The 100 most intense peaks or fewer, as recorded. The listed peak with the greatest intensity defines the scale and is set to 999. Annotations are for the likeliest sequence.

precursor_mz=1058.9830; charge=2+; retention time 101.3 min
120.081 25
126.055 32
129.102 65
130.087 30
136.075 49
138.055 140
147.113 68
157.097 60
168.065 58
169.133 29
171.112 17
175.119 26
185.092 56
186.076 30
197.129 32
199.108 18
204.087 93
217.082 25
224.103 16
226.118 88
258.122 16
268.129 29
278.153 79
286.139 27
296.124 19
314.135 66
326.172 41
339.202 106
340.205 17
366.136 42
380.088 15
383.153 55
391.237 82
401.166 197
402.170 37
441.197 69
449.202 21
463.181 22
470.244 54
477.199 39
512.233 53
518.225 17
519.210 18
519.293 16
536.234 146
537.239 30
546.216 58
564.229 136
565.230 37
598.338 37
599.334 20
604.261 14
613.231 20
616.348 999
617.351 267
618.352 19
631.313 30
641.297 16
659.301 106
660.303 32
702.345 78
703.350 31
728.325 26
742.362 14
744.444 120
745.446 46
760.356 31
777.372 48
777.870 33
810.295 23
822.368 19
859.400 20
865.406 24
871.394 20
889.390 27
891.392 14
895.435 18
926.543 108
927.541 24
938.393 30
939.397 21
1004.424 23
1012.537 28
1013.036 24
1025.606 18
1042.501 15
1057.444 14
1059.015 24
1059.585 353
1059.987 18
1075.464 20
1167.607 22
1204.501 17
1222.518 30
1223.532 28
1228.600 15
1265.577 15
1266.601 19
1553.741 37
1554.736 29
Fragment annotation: y(1) +K at 147.11; y(2) +M at 278.15; y(3) +L at 391.24; y(4) +Q at 519.29; y(5) +P at 616.35; y(6) +K at 744.44; y(7) +C(+47.98) at 895.44; y(8) +F at 1042.50; y(13) at 1553.74; y(13)++ at 777.37; b(2) +SP at 185.09; b(3) +T at 286.14; b(4) +D at 401.17; b(5) +Y at 564.23; b(7) +PV at 760.36; b(8) +E at 889.39; b(9) +D at 1004.42; b(10) +A at 1075.46; b(11) +F at 1222.52; y(1)-H2O at 129.10; y(1)-NH3 at 130.09; y(5)-NH3 at 599.33; b(3)-H2O at 268.13; b(4)-H2O at 383.15; b(5)-H2O at 546.22; b(8)-H2O at 871.39; b(11)-H2O at 1204.50; a(2) at 157.10; a(5) at 536.23; internal PV-CO at 169.13; internal PT-CO at 171.11; internal PV at 197.13; internal PT at 199.11; internal TD at 217.08; internal PQ at 226.12; internal PTD-H2O at 296.12; internal PTD at 314.14; internal PVE at 326.17; internal PQL at 339.20; internal PVED at 441.20; internal EDAF at 463.18; internal PQLM at 470.24; internal PTDY at 477.20; internal PVEDA at 512.23; internal PVEDAF at 659.30; Imm-F at 120.08; Imm-Y at 136.08; internal PQL isotope at 340.21; b(4) isotope at 402.17; a(5) isotope at 537.24; b(5) isotope at 565.23; y(5) isotope at 617.35; y(5) 2nd isotope at 618.35; internal PVEDAF isotope at 660.30; y(6) isotope at 745.45; y(13)++ isotope at 777.87; b(11) isotope at 1223.53; y(13) isotope at 1554.74
Likeliest peptide: SPTDYPVEDAFC(+47.98)KPQLMK [0.90]
Mods: trioxidation on C12 | Elemental formula: C92H141N21O32S2 | Monoisotopic mass: 2115.9493 Da | Error: +1.0 ppm | Bond coverage: 15 of 17 | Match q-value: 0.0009 | Protein match: Retinoic acid-induced protein 3 (Gprc5a, Q8BHL4) | Residues: 275-292 | Stretches of unproven order: S1-P2, P6-V7

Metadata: Taxon: Mus musculus. The sample: genotype: wild type; material: lung; extract: integral membrane fraction (carbonate-extracted); time: adult. For digestion, trypsin was used.